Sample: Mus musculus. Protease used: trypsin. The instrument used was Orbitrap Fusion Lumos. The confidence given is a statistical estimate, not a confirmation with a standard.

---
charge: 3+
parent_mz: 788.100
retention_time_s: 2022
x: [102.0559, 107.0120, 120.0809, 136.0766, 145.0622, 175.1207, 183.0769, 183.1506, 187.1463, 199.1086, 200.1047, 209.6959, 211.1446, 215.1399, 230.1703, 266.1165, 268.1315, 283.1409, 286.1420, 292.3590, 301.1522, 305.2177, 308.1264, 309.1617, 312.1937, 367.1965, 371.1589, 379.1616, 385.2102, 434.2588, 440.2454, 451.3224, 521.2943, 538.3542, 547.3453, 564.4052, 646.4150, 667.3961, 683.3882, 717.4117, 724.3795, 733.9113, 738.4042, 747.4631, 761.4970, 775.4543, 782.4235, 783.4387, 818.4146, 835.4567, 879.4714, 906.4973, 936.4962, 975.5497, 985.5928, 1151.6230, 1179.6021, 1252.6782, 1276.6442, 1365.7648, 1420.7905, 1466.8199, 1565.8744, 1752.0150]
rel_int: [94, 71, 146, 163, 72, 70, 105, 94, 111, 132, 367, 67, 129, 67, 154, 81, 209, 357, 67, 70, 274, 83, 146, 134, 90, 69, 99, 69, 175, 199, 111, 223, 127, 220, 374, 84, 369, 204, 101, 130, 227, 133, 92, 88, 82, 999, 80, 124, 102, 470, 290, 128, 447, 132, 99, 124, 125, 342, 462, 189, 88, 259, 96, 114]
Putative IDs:
1) (tmtpro)-ELVEPLTPSGEAPNQAHLR, probability 0.99
Chemical formula: C97[13C]7H169N27[15N]2O33
Theoretical neutral mass: 2361.2613 Da
Matched intensity: 41%
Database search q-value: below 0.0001
Matched peaks: 775.4543 [b4], 835.4567 [y7], 1276.6442 [y12], 547.3453 [b2], 646.4150 [b3], 283.1409 [internal-APN], 268.1315 [internal-TPS-H2O], 434.2588 [b1], 906.4973 [y8], 1179.6021 [y11], 371.1589 [internal-PSGE], 985.5928 [b6], 102.0559 [Imm-E], 738.4042 [y6], 312.1937 [internal-PLT], 747.4631 [a4], 305.2177 [tag ion], 782.4235 [parent-NH3^3], 175.1207 [y1], 286.1420 [internal-TPS]